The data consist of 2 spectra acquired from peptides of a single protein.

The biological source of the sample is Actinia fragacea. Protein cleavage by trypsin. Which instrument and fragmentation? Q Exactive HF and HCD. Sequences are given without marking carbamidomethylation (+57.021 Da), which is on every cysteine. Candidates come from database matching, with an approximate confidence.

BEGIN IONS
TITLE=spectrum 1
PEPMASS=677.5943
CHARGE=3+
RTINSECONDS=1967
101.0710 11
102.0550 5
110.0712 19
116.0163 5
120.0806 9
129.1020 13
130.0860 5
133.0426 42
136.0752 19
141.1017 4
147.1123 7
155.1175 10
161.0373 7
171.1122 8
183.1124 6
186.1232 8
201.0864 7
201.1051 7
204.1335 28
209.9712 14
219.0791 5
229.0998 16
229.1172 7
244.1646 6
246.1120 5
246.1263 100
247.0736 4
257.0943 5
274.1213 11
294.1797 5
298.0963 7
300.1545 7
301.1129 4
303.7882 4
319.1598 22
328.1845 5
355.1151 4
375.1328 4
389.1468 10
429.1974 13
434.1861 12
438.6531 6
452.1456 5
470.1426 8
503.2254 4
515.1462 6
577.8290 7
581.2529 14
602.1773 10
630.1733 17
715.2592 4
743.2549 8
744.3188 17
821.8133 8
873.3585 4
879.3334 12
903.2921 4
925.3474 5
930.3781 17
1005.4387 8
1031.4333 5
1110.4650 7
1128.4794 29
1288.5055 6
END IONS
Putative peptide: CLDGCHCPTGEYFDN(deam)GK
Probability: 99%
Annotation: immonium E (102.06), immonium H (110.07), immonium F (120.08), y1-H2O (129.10), y1-NH3 (130.09), a1 (133.04), immonium Y (136.08), y1 (147.11), y2-H2O (186.12), y2 (204.13), int(LD) (229.12), a2 (246.13), b2 (274.12), int(CH) (298.10), y3 (319.16), int(GCH) (355.12), b3 (389.15), y4 (434.19), b7++ (452.15), int(DGCH) (470.14), int(GCHC) (515.15), y5 (581.25), a6 (715.26), b6 (743.25), y6 (744.32), y14++ (821.81), y7 (873.36), y15++ (879.33), b7 (903.29), y8 (930.38), y9 (1031.43), y10-H2O (1110.47), y10 (1128.48), y11 (1288.51)

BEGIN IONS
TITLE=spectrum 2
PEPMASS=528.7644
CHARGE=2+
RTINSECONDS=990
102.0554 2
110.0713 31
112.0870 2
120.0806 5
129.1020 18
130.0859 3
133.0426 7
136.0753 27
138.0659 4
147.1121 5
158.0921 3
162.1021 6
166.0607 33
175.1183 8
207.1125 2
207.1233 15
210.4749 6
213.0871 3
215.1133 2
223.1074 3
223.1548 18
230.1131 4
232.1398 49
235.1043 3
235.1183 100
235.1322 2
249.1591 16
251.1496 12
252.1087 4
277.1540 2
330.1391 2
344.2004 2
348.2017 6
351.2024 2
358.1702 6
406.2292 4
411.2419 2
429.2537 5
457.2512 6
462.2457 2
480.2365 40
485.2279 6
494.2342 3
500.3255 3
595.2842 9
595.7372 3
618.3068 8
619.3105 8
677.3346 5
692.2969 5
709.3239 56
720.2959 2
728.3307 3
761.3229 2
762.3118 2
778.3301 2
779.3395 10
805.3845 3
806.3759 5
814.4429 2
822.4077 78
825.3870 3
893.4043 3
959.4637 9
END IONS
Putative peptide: PHINTFDGR
Probability: 99%
Annotation: immonium H (110.07), immonium R-NH3 (112.09), immonium F (120.08), y1-NH3 (158.09), y1 (175.12), a2 (207.12), y2-NH3 (215.11), int(HI-CO) (223.15), y2 (232.14), b2 (235.12), int(HI) (251.15), y3-NH3 (330.14), b3 (348.20), b4 (462.25), y8++ (480.24), y4 (494.23), y5 (595.28), y6-NH3 (692.30), y6 (709.32), y7-NH3 (805.38), y7 (822.41), b7 (825.39), y8 (959.46)

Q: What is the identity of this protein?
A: Mucin-5AC-like (LOC116293413, A0A6P8HLS4, Actinia tenebrosa).